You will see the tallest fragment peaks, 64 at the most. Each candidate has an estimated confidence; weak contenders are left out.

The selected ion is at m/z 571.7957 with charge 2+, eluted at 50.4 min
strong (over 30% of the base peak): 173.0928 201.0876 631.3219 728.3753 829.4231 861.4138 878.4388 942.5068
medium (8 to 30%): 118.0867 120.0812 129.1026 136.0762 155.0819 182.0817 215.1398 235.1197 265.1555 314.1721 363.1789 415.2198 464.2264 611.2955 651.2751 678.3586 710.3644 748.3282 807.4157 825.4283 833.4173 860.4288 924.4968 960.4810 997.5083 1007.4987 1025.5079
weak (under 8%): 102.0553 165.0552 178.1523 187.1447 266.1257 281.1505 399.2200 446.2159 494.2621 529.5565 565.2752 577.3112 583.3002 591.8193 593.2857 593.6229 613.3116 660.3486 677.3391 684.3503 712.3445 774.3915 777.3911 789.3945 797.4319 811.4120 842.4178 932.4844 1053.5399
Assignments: y6 728.3753, b2 201.0876, y8 942.5068, a2 173.0928, y7 829.4231, b8-NH3 861.4138, y5 631.3219, b8 878.4388, immonium F 120.0812, b8-H2O 860.4288, int PHQTF 611.2955, y8-H2O 924.4968, a9 997.5083, b3 314.1721, y2 265.1555, int LT 215.1398, b9 1025.5079, int TPHQ 464.2264, b4 415.2198, y6-H2O 710.3644, b9-H2O 1007.4987, int PHQ 363.1789, int PH 235.1197, y1 118.0867, y4 494.2621, int HQ 266.1257, int LT-CO 187.1447, immonium E 102.0553, y9-H2O 1053.5399, b7 777.3911, y5-H2O 613.3116, y7-H2O 811.4120
Top candidate: AELTPHQTFV
Estimated probability: 99%
Modifications: none | Molecular formula: C52H79N13O16 | Monoisotopic mass: 1141.5768 Da | Precursor error: +0.1 ppm | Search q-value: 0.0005 | From protein: Dolichyl-diphosphooligosaccharide--protein glycosyltransferase subunit 2 (RPN2, P04844) | Location: 427-436 | Species: Homo sapiens | Precursor neutral mass: 1141.577 Da | Order taken from the database: A1-E2

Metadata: The sample originates from Homo sapiens. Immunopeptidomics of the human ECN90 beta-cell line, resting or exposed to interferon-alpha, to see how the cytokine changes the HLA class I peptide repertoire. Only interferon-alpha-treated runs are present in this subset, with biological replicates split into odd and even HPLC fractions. Sample details: strain: ECN90 beta-cell line; material: pancreatic beta cells; treatment: interferon-alpha; fraction: even HPLC fractions pool. No protease step here; the peptides were measured undigested. Spectrometer: Q Exactive HF.